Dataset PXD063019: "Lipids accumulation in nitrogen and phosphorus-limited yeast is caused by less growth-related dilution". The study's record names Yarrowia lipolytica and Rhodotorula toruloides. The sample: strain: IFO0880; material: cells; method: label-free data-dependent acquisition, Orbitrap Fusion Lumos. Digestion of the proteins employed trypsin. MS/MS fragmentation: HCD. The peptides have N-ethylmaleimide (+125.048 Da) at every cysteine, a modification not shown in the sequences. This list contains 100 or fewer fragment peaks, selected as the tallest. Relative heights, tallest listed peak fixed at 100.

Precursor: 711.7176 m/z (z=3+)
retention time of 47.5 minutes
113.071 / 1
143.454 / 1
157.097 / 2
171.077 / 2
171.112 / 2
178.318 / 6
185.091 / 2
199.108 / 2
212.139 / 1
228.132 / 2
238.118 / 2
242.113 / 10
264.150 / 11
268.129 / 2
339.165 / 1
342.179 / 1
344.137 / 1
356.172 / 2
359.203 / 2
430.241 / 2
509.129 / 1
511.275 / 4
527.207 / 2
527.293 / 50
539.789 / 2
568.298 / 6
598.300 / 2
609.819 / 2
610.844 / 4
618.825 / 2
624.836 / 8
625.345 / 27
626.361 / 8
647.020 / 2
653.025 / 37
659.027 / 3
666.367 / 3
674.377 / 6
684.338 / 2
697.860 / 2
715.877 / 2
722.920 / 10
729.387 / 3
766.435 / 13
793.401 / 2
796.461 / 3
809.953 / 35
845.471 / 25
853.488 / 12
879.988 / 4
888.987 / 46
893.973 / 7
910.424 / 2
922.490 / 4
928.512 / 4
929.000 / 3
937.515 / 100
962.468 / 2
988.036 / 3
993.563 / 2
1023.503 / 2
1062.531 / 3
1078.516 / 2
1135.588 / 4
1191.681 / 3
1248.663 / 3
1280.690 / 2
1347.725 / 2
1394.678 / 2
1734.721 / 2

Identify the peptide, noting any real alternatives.
1. ASTPSASSPRPAAVGGLVPASPR, 0.99

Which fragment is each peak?
359.20 → y3+
430.24 → y4+
527.29 → y5+
264.15 → y5++
626.36 → y6+
796.46 → y8+
853.49 → y9+
1191.68 → y13+
722.92 → y15++
766.44 → y16++
809.95 → y17++
845.47 → y18++
888.99 → y19++
937.52 → y20++
625.35 → y20+++
988.04 → y21++
659.03 → y21+++
697.86 → b16++
342.18 → y3-NH3+
879.99 → y19-H2O++
928.51 → y20-H2O++
929.00 → y20-NH3++
242.11 → b3-H2O+
339.17 → b4-H2O+
922.49 → b21-H2O++
157.10 → int. VG
171.11 → int. AV
185.09 → int. PS
199.11 → int. TP
228.13 → int. AVG